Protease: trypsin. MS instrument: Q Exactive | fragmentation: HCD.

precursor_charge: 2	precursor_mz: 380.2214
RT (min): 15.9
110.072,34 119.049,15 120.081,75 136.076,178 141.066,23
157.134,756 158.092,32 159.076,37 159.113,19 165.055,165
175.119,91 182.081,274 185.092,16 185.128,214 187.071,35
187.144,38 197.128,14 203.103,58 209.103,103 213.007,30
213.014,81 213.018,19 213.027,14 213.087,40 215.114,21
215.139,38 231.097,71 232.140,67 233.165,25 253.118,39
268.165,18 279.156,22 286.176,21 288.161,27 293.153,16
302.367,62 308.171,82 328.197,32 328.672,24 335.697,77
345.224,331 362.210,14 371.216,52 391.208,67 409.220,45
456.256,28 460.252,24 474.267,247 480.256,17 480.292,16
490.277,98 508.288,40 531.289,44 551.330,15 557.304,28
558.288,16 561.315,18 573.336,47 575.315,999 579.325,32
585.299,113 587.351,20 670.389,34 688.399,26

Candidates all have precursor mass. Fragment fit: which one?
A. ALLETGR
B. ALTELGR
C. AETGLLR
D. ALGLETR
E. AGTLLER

Candidate B, ALTELGR.

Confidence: almost certain, 99%
What each peak is: a_2 (157.134), y_1-NH3 (158.092), y_1 (175.119), b_2 (185.128), int LT-CO (187.144), int LT-H2O (197.128), int TE-CO (203.103), int TE-H2O (213.087), y_2-NH3 (215.114), int LT (215.139), int TE (231.097), y_2 (232.140), b_3-H2O (268.165), y_5-H2O 2+ (279.156), b_3 (286.176), y_5 2+ (288.161), y_3-NH3 (328.197), y_6-H2O 2+ (335.697), y_3 (345.224), p-H2O 2+ (371.216), y_4-H2O (456.256), y_4 (474.267), y_5-H2O (557.304), y_5-NH3 (558.288), y_5 (575.315), y_6-H2O (670.389), y_6 (688.399)